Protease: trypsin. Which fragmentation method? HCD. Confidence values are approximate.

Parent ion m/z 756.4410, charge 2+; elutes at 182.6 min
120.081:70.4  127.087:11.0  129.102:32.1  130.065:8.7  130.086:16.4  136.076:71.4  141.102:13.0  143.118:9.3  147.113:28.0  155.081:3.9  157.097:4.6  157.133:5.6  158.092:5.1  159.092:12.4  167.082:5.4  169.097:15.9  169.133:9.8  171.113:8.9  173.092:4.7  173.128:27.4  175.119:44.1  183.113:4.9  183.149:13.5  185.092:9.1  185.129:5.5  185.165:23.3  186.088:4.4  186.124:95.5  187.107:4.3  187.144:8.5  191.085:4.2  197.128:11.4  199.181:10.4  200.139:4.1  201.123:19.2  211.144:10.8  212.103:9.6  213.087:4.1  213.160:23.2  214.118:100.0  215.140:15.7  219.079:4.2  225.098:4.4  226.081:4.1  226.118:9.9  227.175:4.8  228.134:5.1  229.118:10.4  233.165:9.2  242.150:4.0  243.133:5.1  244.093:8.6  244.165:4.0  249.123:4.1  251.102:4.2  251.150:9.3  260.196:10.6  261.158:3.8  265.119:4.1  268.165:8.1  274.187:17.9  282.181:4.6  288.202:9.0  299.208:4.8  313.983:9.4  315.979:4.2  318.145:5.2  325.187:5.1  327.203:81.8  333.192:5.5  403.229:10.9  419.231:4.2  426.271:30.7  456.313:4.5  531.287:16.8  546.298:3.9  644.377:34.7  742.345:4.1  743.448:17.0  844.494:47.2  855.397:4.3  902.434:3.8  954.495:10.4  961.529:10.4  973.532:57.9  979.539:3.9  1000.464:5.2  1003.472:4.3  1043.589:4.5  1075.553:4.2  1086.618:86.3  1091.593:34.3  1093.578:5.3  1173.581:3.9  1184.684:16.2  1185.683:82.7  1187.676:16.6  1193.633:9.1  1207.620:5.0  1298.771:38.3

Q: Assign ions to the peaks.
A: {"y1": 175.119, "y2": 274.187, "y3": 403.229, "y4": 531.287, "y5": 644.377, "y6": 743.448, "y7": 844.494, "y8": 973.532, "y9": 1086.618, "y10": 1185.683, "y11": 1298.771, "b2": 214.118, "b3": 327.203, "b4": 426.271, "y1-NH3": 158.092, "a2": 186.124, "a3": 299.208, "internal-TV-CO": 173.128, "internal-TV-H2O": 183.113, "internal-VI-CO": 185.165, "internal-TV": 201.123, "internal-VI": 213.160, "internal-LQ(+0.98)-CO": 215.140, "internal-EV": 229.118, "internal-LQ": 242.150, "internal-LQ(+0.98)": 243.133}

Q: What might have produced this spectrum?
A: NVIVLQ(+0.98)TVLQEVR 99%

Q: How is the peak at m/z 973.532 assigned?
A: m/z 973.532 is due to y8, that is, the last 8 residues (QTVLQEVR), charge 1+.

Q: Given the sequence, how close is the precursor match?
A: Theoretical m/z = 756.4432, thus error = -2.9 ppm.

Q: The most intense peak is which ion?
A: m/z 214.118 represents b2, namely the first 2 residues (NV), charge 1+.

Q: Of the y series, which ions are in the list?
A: y1, y2, y3, y4, y5, y6, y7, y8, y9, y10 and y11.